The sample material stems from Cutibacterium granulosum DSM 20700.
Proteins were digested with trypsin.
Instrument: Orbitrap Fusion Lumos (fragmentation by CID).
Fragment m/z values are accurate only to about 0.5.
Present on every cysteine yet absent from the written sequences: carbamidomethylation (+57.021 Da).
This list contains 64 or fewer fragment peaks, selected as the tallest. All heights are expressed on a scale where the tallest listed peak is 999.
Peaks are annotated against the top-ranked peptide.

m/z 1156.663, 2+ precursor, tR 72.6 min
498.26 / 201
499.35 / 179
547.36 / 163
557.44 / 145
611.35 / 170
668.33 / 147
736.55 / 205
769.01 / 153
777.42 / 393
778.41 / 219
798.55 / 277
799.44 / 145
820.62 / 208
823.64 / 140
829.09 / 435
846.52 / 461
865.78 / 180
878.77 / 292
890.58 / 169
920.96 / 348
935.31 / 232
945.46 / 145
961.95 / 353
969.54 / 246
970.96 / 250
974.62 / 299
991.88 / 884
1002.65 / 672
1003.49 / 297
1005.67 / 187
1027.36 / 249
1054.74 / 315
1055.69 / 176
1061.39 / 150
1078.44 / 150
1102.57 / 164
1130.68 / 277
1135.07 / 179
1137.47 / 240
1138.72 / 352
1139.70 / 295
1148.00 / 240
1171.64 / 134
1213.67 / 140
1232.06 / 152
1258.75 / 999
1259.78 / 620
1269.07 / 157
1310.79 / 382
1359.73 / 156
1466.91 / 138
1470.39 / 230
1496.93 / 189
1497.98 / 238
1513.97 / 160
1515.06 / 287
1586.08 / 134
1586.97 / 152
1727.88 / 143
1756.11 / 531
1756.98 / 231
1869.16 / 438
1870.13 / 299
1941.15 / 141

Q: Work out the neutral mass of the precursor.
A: (m/z − 1.00728) × 2 = 2311.311 Da.

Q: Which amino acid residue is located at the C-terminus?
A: Lysine [K].

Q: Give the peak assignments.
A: 557.44 is y5+, 1054.74 is y10+, 1310.79 is y13+, 1466.91 is y15+, 547.36 is b4+, 846.52 is b6+, 1002.65 is b8+, 1130.68 is b10+, 1258.75 is b11+, 829.09 is b15++, 1756.11 is b16+, 878.77 is b16++, 1869.16 is b17+, 935.31 is b17++, 1027.36 is b19++, 974.62 is a8+, 1148.00 is prec-H2O++, 1003.49 is b8+ iso1, 1055.69 is y10+ iso1, 1259.78 is b11+ iso1, 1756.98 is b16+ iso1, 1870.13 is b17+ iso1

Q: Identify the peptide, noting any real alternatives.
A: RVQYWLGVGAQPTEAVIALLK 0.99

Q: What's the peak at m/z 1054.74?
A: m/z 1054.74 is identified as y10+, representing the last 10 residues (PTEAVIALLK), charge 1+.

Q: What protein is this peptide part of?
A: Small ribosomal subunit protein bS16 (rpsP, U1F7Q9), residues 55 to 75.

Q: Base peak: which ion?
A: m/z 1258.75 is assigned as b11+, that is, the first 11 residues (RVQYWLGVGAQ), charge 1+.